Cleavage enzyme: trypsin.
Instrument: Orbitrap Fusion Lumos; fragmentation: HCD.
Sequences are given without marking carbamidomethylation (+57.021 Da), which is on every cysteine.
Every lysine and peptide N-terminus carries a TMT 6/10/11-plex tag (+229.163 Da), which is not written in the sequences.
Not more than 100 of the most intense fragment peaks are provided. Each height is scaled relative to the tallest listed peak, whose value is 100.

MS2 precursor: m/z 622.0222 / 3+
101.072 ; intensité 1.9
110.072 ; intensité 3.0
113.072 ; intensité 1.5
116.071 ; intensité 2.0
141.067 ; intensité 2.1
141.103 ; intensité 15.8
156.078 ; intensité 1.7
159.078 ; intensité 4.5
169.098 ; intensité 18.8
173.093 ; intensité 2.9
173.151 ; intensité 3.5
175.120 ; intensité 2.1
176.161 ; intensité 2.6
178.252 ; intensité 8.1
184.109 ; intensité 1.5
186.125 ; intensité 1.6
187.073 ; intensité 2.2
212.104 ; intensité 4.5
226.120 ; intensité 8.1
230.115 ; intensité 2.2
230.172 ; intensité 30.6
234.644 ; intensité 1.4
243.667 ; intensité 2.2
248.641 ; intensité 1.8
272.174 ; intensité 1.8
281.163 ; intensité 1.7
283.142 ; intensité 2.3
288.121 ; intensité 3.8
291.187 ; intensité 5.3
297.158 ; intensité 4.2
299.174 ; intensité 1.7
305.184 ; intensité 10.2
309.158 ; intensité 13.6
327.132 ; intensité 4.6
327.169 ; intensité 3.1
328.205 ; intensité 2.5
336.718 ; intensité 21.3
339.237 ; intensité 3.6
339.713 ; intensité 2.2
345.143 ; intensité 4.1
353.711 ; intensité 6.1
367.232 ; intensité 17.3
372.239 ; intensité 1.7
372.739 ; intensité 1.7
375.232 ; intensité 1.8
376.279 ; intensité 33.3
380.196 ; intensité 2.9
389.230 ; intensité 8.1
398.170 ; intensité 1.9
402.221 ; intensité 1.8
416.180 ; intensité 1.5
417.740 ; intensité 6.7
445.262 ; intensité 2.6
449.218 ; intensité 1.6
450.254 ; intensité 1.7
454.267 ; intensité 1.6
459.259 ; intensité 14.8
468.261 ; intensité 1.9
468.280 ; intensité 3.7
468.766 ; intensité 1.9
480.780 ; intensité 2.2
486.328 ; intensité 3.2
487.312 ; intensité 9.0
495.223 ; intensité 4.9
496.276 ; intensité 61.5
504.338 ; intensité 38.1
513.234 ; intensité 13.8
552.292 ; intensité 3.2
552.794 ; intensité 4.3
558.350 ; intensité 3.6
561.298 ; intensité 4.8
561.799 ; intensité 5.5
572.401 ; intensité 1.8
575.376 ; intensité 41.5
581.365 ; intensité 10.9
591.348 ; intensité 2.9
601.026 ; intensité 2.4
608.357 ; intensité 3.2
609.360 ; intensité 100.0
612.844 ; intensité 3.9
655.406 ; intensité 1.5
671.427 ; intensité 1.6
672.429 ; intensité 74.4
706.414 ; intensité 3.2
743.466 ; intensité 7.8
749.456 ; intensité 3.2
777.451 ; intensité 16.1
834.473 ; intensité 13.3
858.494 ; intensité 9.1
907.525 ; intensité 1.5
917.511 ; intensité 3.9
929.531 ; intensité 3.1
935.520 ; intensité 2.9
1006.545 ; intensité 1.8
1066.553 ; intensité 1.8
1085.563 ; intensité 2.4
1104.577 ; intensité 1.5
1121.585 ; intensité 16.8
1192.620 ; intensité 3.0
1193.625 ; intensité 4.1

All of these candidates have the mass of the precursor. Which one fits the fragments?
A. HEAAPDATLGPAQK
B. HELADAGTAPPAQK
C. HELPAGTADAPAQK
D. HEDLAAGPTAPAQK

C = HELPAGTADAPAQK. Matches (b and y ions) = 9 for A, 11 for B, 25 for C and 13 for D.

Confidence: 0.99
Assignments:
- imm Q, 101.07
- imm H, 110.07
- internal GT-H2O, 141.07
- internal PA-CO, 141.10
- internal GT, 159.08
- internal PA, 169.10
- internal TA, 173.09
- internal AD, 187.07
- internal AGT-H2O, 212.10
- internal PAG, 226.12
- internal AGT, 230.12
- intact tag, 230.17
- b2 2+, 248.64
- internal TAD, 288.12
- internal PAQ, 297.16
- b3 2+, 305.18
- internal PAGT, 327.17
- y4-NH3 2+, 328.21
- y4 2+, 336.72
- a1, 339.24
- internal GTAD, 345.14
- b4 2+, 353.71
- b1, 367.23
- y5 2+, 372.24
- y1, 376.28
- b5 2+, 389.23
- b6 2+, 417.74
- b7-H2O 2+, 459.26
- b7 2+, 468.26
- a2, 468.28
- b7 2+ isotope, 468.77
- y2-H2O, 486.33
- y2-NH3, 487.31
- b2, 496.28
- y2, 504.34
- internal PAGTAD, 513.23
- b9-H2O 2+, 552.29
- b9-H2O 2+ isotope, 552.79
- y3-NH3, 558.35
- b9 2+, 561.30
- b9 2+ isotope, 561.80
- y3, 575.38
- a3, 581.37
- b3-H2O, 591.35
- b3, 609.36
- y4-NH3, 655.41
- y4, 672.43
- b4, 706.41
- y5, 743.47
- a5, 749.46
- b5, 777.45
- b6, 834.47
- y6, 858.49
- a7, 907.53
- b7-H2O, 917.51
- y7, 929.53
- b7, 935.52
- b9, 1121.59
- b10, 1192.62
- b10 isotope, 1193.63